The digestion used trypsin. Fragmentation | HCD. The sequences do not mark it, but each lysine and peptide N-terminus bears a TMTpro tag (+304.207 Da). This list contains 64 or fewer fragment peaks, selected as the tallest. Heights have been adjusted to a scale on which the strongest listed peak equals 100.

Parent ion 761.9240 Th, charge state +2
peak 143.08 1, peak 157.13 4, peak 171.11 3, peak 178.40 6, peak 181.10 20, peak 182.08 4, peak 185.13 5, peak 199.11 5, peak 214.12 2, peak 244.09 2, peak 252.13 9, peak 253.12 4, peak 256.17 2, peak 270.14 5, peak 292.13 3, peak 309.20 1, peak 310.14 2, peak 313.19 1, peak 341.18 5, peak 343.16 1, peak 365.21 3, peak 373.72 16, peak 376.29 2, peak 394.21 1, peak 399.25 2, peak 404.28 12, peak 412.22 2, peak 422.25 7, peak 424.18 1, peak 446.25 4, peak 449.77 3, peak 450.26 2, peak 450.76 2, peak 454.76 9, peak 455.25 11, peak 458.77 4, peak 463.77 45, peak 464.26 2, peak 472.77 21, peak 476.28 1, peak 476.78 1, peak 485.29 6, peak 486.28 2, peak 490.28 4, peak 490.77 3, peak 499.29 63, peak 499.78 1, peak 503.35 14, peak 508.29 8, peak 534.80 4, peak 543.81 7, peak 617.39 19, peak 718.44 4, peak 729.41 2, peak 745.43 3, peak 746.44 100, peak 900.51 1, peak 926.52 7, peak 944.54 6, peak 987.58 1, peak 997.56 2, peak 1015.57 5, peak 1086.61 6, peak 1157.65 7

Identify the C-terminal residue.
Tyrosine (Y)

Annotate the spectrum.
182.08 is y(1) +Y; 253.12 is y(2) +A; 404.28 is b(1) +V; 503.35 is b(2) +V; 617.39 is b(3) +N; 746.44 is b(4) +E; 944.54 is b(6) +PT; 1015.57 is b(7) +A; 1086.61 is b(8) +A; 1157.65 is b(9) +A; 729.41 is b(4)-NH3; 926.52 is b(6)-H2O; 997.56 is b(7)-H2O; 376.29 is a(1); 718.44 is a(4); 987.58 is a(7); 214.12 is internal-AAA; 252.13 is internal-PTA-H2O; 256.17 is internal-AAL; 270.14 is internal-PTA; 341.18 is internal-PTAA; 343.16 is internal-VNE; 412.22 is internal-PTAAA

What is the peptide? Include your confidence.
VVNEPTAAALAY
ID confidence: 0.99

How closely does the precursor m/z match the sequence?
The m/z should be 761.9255 in theory, so the error is -1.9 ppm.